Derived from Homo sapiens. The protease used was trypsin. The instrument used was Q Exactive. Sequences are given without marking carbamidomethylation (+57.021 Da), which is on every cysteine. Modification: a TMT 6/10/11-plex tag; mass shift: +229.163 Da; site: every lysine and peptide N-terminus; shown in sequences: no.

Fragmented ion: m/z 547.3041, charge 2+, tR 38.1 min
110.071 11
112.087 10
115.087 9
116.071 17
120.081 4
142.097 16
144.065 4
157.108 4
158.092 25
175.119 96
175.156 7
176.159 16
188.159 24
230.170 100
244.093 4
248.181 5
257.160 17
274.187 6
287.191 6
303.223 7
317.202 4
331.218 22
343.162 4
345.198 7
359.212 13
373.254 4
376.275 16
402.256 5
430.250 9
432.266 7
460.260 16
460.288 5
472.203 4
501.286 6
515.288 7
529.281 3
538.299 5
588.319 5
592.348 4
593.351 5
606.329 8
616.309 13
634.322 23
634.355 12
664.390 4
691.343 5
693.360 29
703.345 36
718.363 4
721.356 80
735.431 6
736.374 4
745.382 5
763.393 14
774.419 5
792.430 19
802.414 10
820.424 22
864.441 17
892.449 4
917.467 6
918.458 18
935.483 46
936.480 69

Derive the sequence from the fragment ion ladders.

The precursor at m/z 547.3041, charge 2+, has a neutral mass of 1092.594 Da.

The y-ion series, read from the C-terminus, with a start of 19.018 (water plus a proton):
y1 175.119: +156.101 = R
y2 274.187: +99.068 = V
y3 373.254: +99.067 = V
y4 460.288: +87.034 = S
y6 634.355: +174.067 = possibly S + S
y7 763.393: +129.038 = E
Beyond the last y ion, up to the whole peptide (MH+): 330.21 = T with the terminal +229.16

b series read N-terminus first; origin at a proton (1.007):
b1 331.218: +330.211 = T with the terminal +229.16
b2 460.260: +129.042 = E
b4 634.322: +174.062 = possibly S + S
b5 721.356: +87.034 = S
b6 820.424: +99.068 = V
Remaining mass between the last b ion and MH+ - H2O: 255.17 = maybe R + V; order not shown

What the steps support is TE[174.062 Da]SVVR; they leave the rest open.

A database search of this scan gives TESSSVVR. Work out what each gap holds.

The gap of 174.062 is SS, calculated 174.064.
Peptide mass: 1092.598 Da (calculated).

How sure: very strong, 99%
Interpreted peaks: Imm-R-NH3 (112.09) | y1-H2O (157.11) | y1-NH3 (158.09) | y1 (175.12) | tag ion (230.17) | y2-NH3 (257.16) | y2 (274.19) | a1 (303.22) | b1 (331.22) | y3 (373.25) | a2 (432.27) | b2 (460.26) | y4 (460.29) | b3-H2O (529.28) | prec-H2O++ (538.30) | a4 (606.33) | b4-H2O (616.31) | b4 (634.32) | y6 (634.36) | a5 (693.36) | b5-H2O (703.35) | b5 (721.36) | y7-H2O (745.38) | y7 (763.39) | a6 (792.43) | b6-H2O (802.41) | b6 (820.42)